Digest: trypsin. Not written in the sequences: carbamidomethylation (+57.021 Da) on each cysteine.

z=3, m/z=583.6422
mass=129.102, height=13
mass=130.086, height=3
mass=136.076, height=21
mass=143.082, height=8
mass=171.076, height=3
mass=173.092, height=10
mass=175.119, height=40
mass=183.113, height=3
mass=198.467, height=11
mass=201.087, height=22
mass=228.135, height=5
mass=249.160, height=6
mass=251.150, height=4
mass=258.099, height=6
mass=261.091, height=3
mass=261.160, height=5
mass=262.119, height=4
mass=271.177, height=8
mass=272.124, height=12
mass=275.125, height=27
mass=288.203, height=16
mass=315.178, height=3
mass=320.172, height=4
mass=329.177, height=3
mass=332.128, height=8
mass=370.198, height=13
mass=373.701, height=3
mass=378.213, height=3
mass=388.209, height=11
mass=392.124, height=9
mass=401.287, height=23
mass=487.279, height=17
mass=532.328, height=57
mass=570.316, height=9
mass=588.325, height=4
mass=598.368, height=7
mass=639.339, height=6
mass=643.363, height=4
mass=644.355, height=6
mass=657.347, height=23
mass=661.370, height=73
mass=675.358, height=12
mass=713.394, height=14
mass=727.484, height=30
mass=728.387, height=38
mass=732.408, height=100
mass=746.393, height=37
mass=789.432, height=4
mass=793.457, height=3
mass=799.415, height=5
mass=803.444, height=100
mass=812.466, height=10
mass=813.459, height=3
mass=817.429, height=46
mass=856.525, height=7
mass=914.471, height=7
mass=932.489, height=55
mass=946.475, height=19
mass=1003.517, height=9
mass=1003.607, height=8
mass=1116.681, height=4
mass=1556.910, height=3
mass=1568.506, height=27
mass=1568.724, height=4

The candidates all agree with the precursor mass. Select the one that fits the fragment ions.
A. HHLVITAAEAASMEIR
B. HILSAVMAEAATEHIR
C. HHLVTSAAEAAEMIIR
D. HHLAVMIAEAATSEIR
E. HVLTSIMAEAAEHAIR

HHLVTSAAEAAEMIIR, candidate C.

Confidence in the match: 99%
Explained peaks:
  803.444 y(7)
  732.408 y(6)
  661.370 y(5)
  532.328 y(4)
  932.489 y(8)
  817.429 b(8)
  175.119 y(1)
  728.387 b(7)-H2O
  746.393 b(7)
  275.125 b(2)
  657.347 b(6)-H2O
  401.287 y(3)
  201.087 int(AE)
  946.475 b(9)
  487.279 b(4)
  288.203 y(2)
  370.198 b(3)-H2O
  272.124 int(AAE)
  675.358 b(6)
  388.209 b(3)
  173.092 int(AE-CO)
  1003.517 y(9)
  570.316 b(5)-H2O
  271.177 y(2)-NH3
  143.082 int(AA)
  332.128 int(AEM)
  914.471 y(8)-H2O
  799.415 b(8)-H2O
  588.325 b(5)
  643.363 y(5)-H2O
  789.432 a(8)
  251.150 int(HL)
  261.091 int(EM)
  373.701 b(7)++
  329.177 b(6)-H2O++